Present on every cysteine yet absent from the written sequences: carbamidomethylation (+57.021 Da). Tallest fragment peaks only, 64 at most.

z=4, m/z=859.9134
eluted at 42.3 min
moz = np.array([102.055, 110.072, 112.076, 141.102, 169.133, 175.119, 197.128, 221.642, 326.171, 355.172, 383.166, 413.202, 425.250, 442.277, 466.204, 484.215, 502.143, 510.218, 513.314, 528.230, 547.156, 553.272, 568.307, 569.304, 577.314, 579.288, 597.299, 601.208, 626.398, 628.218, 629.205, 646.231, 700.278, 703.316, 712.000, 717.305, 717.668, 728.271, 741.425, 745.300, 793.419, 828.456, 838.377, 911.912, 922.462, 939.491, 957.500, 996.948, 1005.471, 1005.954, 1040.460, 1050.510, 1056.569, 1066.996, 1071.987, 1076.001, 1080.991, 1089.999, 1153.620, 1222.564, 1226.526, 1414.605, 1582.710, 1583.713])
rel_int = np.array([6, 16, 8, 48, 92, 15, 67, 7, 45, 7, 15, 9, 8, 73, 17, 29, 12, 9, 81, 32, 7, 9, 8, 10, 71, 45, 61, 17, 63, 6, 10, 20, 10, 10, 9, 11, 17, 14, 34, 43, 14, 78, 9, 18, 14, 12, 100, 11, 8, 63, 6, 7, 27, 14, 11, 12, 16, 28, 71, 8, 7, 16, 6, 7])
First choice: none found
Precursor neutral mass: 3435.624 Da

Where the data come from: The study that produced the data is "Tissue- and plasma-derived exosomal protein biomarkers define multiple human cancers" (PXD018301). The study's record names Homo sapiens and Mus musculus. The sample: strain: 4T1 (breast cancer cell line); material: exosomes from cell culture supernatant; extract: sequential ultracentrifugation, tryptic digest. The proteins underwent trypsin digestion. MS2 fragmentation method: HCD.